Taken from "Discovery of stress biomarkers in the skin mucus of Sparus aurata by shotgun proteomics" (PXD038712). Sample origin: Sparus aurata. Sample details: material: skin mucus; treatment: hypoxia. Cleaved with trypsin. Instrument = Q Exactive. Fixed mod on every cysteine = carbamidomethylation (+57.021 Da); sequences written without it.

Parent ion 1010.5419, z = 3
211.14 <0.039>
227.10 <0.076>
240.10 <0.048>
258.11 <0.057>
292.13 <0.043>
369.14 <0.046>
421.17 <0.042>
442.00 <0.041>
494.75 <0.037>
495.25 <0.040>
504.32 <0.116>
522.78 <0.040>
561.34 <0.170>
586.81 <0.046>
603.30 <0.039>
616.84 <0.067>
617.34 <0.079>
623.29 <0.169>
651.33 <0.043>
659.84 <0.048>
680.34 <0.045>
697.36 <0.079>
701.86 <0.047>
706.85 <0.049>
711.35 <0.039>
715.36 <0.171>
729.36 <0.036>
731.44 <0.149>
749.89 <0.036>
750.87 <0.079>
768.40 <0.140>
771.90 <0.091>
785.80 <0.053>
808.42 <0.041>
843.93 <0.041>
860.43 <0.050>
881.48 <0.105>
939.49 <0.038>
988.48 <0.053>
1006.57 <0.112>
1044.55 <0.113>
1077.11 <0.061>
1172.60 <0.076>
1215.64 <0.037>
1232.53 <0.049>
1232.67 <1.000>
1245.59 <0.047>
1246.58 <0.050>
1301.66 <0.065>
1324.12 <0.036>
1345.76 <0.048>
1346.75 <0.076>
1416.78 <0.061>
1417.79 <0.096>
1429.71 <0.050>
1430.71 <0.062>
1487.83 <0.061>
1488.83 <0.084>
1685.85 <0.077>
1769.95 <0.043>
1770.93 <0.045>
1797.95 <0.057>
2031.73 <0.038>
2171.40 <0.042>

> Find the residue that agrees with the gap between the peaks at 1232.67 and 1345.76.
The observed gap, 113.09, agrees with the residue mass of leucine or isoleucine (L/I), 113.08.

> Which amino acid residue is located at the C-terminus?
It is lysine (K).

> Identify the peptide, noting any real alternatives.
LAPSRQDIYQEQLAAIPEFQGLGPLFK [secure, 99%]

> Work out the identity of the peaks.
{"211.14": "int IP", "227.10": "int PE", "240.10": "int QE-H2O", "258.11": "int QE", "292.13": "int YQ", "421.17": "int YQE", "504.32": "y4", "522.78": "b9(2+)", "561.34": "y5", "586.81": "b10(2+)", "616.84": "y11(2+)", "617.34": "y11(2+) isotope", "651.33": "b11(2+)", "697.36": "int PSRQDI", "706.85": "b12-NH3(2+)", "715.36": "b12(2+)", "731.44": "y7", "768.40": "b7", "771.90": "b13(2+)", "881.48": "b8", "939.49": "b17-NH3(2+)", "1006.57": "y9", "1044.55": "b9", "1172.60": "b10", "1215.64": "y11-NH3", "1232.67": "y11", "1301.66": "b11", "1345.76": "y12", "1346.75": "y12 isotope", "1416.78": "y13", "1417.79": "y13 isotope", "1429.71": "b12", "1430.71": "b12 isotope", "1487.83": "y14", "1488.83": "y14 isotope", "1769.95": "a16", "1797.95": "b16"}

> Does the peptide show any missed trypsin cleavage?
The chain stayed uncut after R5, which makes 1.

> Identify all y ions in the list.
y4, y5, y7, y9, y11, y12, y13 and y14.

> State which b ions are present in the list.
b7, b8, b9, b10, b11, b12, b13 and b16.